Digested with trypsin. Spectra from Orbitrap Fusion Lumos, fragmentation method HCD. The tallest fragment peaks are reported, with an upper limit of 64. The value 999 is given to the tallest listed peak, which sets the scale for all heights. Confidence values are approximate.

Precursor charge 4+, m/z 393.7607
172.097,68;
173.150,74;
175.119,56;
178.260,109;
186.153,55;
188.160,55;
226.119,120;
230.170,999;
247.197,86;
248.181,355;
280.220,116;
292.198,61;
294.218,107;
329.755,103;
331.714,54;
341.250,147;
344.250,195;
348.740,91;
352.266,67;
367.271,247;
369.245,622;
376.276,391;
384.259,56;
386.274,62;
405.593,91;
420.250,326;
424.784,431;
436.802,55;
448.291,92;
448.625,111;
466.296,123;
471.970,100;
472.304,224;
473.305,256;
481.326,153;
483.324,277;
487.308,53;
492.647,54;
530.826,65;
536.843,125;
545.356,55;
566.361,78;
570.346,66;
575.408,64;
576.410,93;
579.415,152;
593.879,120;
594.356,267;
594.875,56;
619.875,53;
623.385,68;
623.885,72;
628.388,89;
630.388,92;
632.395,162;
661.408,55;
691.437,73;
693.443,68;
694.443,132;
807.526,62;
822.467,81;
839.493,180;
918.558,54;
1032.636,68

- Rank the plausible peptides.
  [TMT6plex]-RPQIDK[TMT6plex]K[TMT6plex] [99%]

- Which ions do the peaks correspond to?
  intact tag 230.170, y2++ 367.271, y1 376.276, b1 386.274, b5++ 420.250, y3++ 424.784, b2-NH3 466.296, y4++ 481.326, b2 483.324, y5-NH3++ 536.843, y5++ 545.356, y6++ 593.879, b3-NH3 594.356, b5-NH3 822.467, b5 839.493

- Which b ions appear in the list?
  b1, b2 and b5.

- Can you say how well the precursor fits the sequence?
  A theoretical m/z of 393.7605 puts the error at +0.6 ppm.

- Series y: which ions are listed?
  y1, y2, y3, y4, y5 and y6.

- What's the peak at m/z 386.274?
  You are looking at b1 at m/z 386.274, which corresponds to the first residue (R), charge 1+.